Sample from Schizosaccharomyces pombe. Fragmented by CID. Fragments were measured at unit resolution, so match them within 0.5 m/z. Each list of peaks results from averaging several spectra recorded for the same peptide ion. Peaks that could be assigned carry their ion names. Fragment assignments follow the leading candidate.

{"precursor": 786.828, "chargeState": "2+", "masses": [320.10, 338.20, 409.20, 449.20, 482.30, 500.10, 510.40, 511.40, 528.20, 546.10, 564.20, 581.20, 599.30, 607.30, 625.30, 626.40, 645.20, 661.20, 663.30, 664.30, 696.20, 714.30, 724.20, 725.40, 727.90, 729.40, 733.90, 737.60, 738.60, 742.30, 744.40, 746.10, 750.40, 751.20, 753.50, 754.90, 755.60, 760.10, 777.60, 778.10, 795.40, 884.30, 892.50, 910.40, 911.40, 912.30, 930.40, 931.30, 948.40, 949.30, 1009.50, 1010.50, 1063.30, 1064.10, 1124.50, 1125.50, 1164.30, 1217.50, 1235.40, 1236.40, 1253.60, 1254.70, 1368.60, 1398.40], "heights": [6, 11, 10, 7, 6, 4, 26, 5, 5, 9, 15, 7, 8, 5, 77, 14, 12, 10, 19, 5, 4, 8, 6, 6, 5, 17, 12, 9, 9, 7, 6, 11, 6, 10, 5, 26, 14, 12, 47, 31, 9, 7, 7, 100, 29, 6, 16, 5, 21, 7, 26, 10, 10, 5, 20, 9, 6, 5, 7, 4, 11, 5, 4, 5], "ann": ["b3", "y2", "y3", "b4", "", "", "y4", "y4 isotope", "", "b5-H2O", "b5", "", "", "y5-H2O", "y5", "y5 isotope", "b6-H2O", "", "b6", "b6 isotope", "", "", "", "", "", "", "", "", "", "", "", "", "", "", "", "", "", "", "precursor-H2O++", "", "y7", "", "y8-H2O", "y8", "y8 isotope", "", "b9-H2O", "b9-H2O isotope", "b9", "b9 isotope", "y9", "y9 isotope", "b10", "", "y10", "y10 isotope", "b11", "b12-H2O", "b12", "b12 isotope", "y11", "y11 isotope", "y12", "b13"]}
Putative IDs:
- M(+15.99)GDEDVDGIDTAYR (prob. 99%)
Molecular formula: C63H97N17O28S
Theoretical neutral mass: 1571.6410 Da
Share of listed intensity explained: 69%
Bond coverage: 11 of 13
Organism: Schizosaccharomyces pombe
Stretches of unproven order: M1-G2, G8-I9